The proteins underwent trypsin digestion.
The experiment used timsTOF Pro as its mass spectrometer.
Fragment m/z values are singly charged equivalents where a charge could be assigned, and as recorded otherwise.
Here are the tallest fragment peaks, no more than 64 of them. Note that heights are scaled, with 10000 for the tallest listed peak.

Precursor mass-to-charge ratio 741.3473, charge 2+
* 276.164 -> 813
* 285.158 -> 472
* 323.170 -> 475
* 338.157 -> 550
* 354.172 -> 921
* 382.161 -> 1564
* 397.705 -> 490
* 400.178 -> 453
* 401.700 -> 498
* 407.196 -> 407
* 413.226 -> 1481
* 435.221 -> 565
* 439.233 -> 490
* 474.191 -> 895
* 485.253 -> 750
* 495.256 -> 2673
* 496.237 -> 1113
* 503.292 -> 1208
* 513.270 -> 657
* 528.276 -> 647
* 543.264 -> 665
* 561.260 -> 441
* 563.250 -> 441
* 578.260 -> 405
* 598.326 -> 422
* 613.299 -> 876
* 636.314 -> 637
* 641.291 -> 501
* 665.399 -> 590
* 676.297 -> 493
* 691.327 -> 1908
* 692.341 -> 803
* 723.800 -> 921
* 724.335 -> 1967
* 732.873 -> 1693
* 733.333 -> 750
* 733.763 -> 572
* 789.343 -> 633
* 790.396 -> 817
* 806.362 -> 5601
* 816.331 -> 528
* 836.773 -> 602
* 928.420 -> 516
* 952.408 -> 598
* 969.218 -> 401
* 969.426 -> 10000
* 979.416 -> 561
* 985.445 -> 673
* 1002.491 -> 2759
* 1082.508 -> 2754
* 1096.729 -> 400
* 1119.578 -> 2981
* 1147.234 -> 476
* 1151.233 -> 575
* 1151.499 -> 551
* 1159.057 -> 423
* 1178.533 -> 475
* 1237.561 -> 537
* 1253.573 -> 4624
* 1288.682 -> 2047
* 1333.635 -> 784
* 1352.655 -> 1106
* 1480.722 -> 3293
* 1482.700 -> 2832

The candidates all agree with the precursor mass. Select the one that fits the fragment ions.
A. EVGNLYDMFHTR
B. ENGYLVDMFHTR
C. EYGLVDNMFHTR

EVGNLYDMFHTR, labeled A. b and y ions with a match: 10 for A, 5 for B and 4 for C.

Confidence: very strong
Explained peaks: 969.43 is y7; 806.36 is y6; 1253.57 is y10; 1082.51 is y8; 495.26 is b5-H2O; 691.33 is y5; 413.23 is y3; 496.24 is b5-NH3; 1352.66 is y11; 276.16 is y2; 543.26 is y4-NH3; 513.27 is b5; 789.34 is y6-NH3; 952.41 is y7-NH3; 1178.53 is y9-H2O; 285.16 is int GNL; 400.18 is b4